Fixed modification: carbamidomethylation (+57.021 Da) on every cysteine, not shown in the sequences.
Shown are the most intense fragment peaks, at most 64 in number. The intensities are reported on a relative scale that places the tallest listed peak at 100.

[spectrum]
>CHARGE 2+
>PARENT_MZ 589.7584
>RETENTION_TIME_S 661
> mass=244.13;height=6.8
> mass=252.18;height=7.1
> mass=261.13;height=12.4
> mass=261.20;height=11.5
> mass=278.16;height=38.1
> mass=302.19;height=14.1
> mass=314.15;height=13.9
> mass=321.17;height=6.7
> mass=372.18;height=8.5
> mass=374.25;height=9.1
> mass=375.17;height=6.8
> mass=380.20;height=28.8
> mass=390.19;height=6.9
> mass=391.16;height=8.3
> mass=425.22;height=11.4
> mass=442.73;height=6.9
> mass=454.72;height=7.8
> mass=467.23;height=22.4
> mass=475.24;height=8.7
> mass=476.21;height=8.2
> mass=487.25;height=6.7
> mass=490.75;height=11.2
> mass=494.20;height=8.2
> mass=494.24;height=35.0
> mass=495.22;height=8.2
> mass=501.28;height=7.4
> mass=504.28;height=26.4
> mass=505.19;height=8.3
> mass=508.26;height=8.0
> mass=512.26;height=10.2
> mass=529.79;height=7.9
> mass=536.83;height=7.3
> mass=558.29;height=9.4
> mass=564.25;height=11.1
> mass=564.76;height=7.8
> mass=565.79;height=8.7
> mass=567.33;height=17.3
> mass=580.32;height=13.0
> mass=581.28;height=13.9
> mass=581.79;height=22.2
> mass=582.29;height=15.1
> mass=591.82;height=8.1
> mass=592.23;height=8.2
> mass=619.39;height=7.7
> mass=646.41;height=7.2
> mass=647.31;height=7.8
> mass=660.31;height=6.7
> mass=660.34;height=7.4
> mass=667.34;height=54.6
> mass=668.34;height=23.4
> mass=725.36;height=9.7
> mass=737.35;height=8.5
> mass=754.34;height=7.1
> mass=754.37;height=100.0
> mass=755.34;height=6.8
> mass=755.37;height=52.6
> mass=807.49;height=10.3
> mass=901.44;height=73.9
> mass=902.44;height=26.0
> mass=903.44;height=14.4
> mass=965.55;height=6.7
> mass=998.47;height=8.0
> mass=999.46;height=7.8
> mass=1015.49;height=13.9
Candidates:
1. YNFSYNENK (confidence 99%)
Modifications: none; Elemental formula: C53H71N13O18; Error: -1.5 ppm; Matched intensity: 51%; Bonds covered: 7 of 8; From protein: N-acetyltransferase SLI1 (SLI1, P53304); Protein positions: 102-110; Precursor neutral mass: 1177.502 Da; Order taken from the database: N8-K9
Annotated peaks:
* 261.20 = y2+ +NK
* 390.19 = y3+ +E
* 504.28 = y4+ +N
* 667.34 = y5+ +Y
* 754.37 = y6+ +S
* 901.44 = y7+ +F
* 1015.49 = y8+ +N
* 508.26 = y8++
* 278.16 = b2+ +YN
* 425.22 = b3+ +F
* 512.26 = b4+ +S
* 244.13 = y2-NH3+
* 372.18 = y3-H2O+
* 487.25 = y4-NH3+
* 737.35 = y6-NH3+
* 998.47 = y8-NH3+
* 494.24 = b4-H2O+
* 647.31 = a5+
* 505.19 = y4+ isotope
* 668.34 = y5+ isotope
* 755.34 = y6+ isotope
* 902.44 = y7+ isotope

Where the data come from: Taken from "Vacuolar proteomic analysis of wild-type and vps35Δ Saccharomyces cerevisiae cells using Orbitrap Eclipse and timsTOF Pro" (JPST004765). The sample comes from Saccharomyces cerevisiae. Recorded for this sample: strain: BY4741; material: isolated vacuoles; genotype: vps35 deletion; time: stationary phase. Enzyme used for proteolysis: trypsin. MS2 resolution: low (0.5 m/z tolerance).